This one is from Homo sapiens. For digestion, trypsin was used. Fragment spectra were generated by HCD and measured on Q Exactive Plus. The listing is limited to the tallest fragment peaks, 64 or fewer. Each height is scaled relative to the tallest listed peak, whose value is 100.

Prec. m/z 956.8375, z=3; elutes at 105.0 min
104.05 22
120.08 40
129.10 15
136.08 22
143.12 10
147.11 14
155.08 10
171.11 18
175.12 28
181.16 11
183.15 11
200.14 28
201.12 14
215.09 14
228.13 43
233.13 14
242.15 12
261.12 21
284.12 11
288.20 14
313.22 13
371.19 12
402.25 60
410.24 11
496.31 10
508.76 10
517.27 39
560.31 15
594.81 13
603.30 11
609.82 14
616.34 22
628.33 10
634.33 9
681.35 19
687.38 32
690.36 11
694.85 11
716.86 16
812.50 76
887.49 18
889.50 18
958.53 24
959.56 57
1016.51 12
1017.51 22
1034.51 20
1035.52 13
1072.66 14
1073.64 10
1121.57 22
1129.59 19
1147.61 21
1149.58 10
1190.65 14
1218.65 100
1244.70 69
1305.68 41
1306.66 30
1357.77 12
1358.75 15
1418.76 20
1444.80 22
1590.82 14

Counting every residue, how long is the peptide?
A total of 27 residues.

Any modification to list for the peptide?
Yes - deamidation on N24.

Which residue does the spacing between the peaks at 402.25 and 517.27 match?
Gap: 115.02 | Match: asparagine (N) with deamidation | Residue mass: 115.03

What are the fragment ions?
175.12: y1, 288.20: y2, 402.25: y3, 517.27: y4, 616.34: y5, 687.38: y6, 887.49: y8, 958.53: y9, 1121.57: y10, 1218.65: y11, 609.82: y11++, 1305.68: y12, 1418.76: y13, 1590.82: y15, 228.13: b2, 634.33: b6, 1034.51: b10, 1147.61: b11, 690.36: b13++, 1016.51: b10-H2O, 1017.51: b10-NH3, 508.76: b10-H2O++, 1129.59: b11-H2O, 681.35: b13-H2O++, 716.86: b14-H2O++, 200.14: a2, 143.12: internal AV-CO, 171.11: internal AV, 201.12: internal TV, 233.13: internal PY-CO, 261.12: internal PY, 104.05: M immonium, 136.08: Y immonium

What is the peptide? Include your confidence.
NIAPHTVVDSIMTALSPYASLAVN(deam)NIR
Match confidence: high
Lower-ranked matches: NIAPHTVVDSIMTALSPYASLAVNN(deam)IR - very low

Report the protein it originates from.
RNA-binding protein 5 (RBM5, P52756), residues 237 to 263.

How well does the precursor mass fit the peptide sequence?
The calculated m/z comes out at 956.8357, for an error of +1.9 ppm.

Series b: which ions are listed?
b2, b6, b10, b11 and b13.